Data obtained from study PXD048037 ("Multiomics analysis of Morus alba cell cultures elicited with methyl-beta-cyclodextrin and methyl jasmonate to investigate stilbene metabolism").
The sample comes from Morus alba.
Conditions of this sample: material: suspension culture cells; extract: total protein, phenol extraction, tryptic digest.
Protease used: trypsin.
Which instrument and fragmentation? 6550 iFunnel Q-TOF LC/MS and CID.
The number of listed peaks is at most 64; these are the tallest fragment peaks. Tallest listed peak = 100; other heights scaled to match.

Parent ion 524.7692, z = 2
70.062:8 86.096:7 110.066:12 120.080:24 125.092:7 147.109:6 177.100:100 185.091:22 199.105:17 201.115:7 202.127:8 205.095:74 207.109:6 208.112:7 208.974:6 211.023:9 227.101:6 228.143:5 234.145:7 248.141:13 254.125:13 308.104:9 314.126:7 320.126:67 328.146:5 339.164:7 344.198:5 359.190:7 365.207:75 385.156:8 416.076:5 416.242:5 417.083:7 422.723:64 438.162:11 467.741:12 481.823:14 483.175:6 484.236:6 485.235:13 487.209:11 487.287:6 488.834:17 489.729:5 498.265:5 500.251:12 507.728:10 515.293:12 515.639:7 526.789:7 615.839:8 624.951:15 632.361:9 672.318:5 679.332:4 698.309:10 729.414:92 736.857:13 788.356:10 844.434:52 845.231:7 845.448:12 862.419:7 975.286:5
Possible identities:
1. GFDPETGVVK, moderate
Neutral mass: 1047.524 Da
Annotated peaks: 632.361 is y6; 729.414 is y7; 365.207 is y7^2; 844.434 is y8; 422.723 is y8^2; 205.095 is b2; 320.126 is b3; 177.100 is a2; 199.105 is int PE-CO; 227.101 is int PE; 484.236 is int PETGV; 70.062 is Imm-P; 120.080 is Imm-F